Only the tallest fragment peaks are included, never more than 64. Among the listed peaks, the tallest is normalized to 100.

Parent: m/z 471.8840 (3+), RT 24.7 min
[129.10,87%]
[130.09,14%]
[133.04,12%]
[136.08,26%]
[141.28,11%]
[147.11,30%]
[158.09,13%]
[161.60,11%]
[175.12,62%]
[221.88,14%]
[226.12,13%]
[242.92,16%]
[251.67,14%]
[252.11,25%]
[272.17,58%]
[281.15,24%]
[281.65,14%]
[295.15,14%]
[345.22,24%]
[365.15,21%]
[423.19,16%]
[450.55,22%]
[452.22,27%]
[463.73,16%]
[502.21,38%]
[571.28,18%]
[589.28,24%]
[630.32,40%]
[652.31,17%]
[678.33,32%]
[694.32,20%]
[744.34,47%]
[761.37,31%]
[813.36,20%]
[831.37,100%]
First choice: HNISHMSM[Oxidation]DVAR - leaning / HNISHM[Oxidation]SMDVAR - doubtful
The peaks do not settle the modification site.
From protein: WD repeat and FYVE domain-containing protein 1 (WDFY1, A0A6J2CLC6) | Residues: 367-378 | Protein's organism: Zalophus californianus | Measured neutral mass: 1412.630 Da
Fragment annotation for the leading candidate: 158.09 [y1-NH3], 175.12 [y1], 252.11 [b2], 295.15 [b5^2], 345.22 [y3], 450.55 [precursor-CH4SO^3], 452.22 [b4], 571.28 [b5-H2O], 589.28 [b5], 630.32 [y6-CH4SO], 694.32 [y6]

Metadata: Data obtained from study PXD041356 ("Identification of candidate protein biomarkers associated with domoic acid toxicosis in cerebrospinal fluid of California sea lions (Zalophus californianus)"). Material from Zalophus californianus was analysed. Conditions of this sample: material: cerebrospinal fluid; setting: stranded animals in rehabilitation, collected post-mortem. Cleavage enzyme: trypsin. Tandem mass spectra were obtained on Orbitrap Fusion Lumos.